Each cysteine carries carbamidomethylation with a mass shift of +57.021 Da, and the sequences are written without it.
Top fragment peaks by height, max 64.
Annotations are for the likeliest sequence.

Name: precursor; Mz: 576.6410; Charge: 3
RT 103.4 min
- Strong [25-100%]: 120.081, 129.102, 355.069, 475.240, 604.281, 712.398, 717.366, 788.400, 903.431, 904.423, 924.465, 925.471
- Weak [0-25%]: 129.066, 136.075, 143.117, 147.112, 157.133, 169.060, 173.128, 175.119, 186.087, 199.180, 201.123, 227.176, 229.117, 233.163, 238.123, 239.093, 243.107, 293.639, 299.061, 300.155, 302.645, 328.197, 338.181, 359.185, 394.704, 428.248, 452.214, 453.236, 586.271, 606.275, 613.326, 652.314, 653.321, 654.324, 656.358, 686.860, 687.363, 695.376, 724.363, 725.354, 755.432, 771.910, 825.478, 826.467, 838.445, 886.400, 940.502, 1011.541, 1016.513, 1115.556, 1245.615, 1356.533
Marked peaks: 175.119 -> y1 +R, 338.181 -> y2 +Y, 475.240 -> y3 +H, 238.123 -> y3^2, 604.281 -> y4 +E, 302.645 -> y4^2, 717.366 -> y5 +I, 359.185 -> y5^2, 788.400 -> y6 +A, 394.704 -> y6^2, 903.431 -> y7 +D, 452.214 -> y7^2, 1016.513 -> y8 +I, 686.860 -> y11^2 +KEV, 771.910 -> y13^2 +GI, 186.087 -> b2 +GQ, 243.107 -> b3 +G, 613.326 -> b6 +IKE, 712.398 -> b7 +V, 825.478 -> b8 +I, 940.502 -> b9 +D, 1011.541 -> b10 +A, 586.271 -> y4-H2O, 293.639 -> y4-H2O^2, 886.400 -> y7-NH3, 169.060 -> b2-NH3, 695.376 -> b7-NH3, 687.363 -> b13-NH3^2, 201.123 -> int(EV-CO), 229.117 -> int(EV), 300.155 -> int(IDA), 428.248 -> int(GIKE), 136.075 -> immonium Y
Call: GQGIKEVIDAIEHYR 99%
Modifications: none | Theoretical neutral mass: 1726.9002 Da | Mass error: +0.5 ppm | Bond coverage: 12 of 14 | Source protein: GTP-binding protein YqeH (BATR1942_11155, A0ABM5LZ54) | Location: 143-157 | Species: Bacillus atrophaeus | Neutral mass: 1726.901 Da | Residues the ladder does not order: G1-Q2, K5-E6

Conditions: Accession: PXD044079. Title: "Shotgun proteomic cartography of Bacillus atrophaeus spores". The sample is from Bacillus atrophaeus ATCC 9372. Conditions of this sample: strain: ATCC 9372; material: spores; extract: SDS-PAGE single band, trypsin digest. The digestion used trypsin. The mass spectrometer used for acquisition was Q Exactive HF.